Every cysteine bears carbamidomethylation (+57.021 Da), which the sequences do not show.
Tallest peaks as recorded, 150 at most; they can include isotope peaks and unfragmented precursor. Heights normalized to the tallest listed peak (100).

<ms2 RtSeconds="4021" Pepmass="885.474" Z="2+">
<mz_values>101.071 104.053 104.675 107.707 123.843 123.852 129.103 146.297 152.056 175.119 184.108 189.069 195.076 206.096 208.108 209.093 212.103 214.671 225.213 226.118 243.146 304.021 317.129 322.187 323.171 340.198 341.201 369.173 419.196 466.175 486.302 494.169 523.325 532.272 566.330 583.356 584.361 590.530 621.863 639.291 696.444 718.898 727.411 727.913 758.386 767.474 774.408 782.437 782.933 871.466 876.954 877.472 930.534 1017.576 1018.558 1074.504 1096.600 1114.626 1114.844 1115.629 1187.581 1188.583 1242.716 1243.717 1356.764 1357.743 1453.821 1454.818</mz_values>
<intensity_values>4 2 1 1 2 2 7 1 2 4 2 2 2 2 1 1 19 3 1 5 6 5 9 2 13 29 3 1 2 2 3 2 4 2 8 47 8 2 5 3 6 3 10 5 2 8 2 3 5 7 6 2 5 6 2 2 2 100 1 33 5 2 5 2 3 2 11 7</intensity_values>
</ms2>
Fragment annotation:
175.12,y1 +R
486.30,y4 +PTI
583.36,y5 +P
696.44,y6 +I
767.47,y7 +A
930.53,y8 +Y
1017.58,y9 +S
1114.63,y10 +P
1242.72,y11 +K
621.86,y11++
1356.76,y12 +N
1453.82,y13 +P
727.41,y13++
189.07,b2 +MG
317.13,b3 +Q
1074.50,b10
1187.58,b11 +I
566.33,y5-NH3
718.90,y13-NH3++
782.44,y14-H2O++
782.93,y14-NH3++
639.29,b6-NH3
876.95,prec-NH3++
184.11,internal PN-CO
212.10,internal PN
226.12,internal QP
243.15,internal NK
340.20,internal PNK
532.27,internal PSYAI
101.07,imm(Q)
104.05,imm(M)
341.20,internal PNK 13C
584.36,y5 13C
727.91,y13++ 13C
1115.63,y10 13C
1188.58,b11 13C
1243.72,y11 13C
1454.82,y13 13C
Proposed peptide: MGQPNKPSYAIPPTIR
Est. probability: 99%
Alternative assignments: none found
Modified residues: none
Formula: C79H128N22O22S
Calculated monoisotopic mass: 1768.9294 Da
Protein match: Pyridine nucleotide-disulfide oxidoreductase (trxB_2, A0AAI8ML46)
Species: Helicobacter cinaedi

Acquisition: In terms of species, the sample is from Helicobacter cinaedi CCUG 18818 = ATCC BAA-847. Experimental condition: strain: ATCC BAA-847. The protease used was trypsin. MS/MS acquired on Q Exactive HF.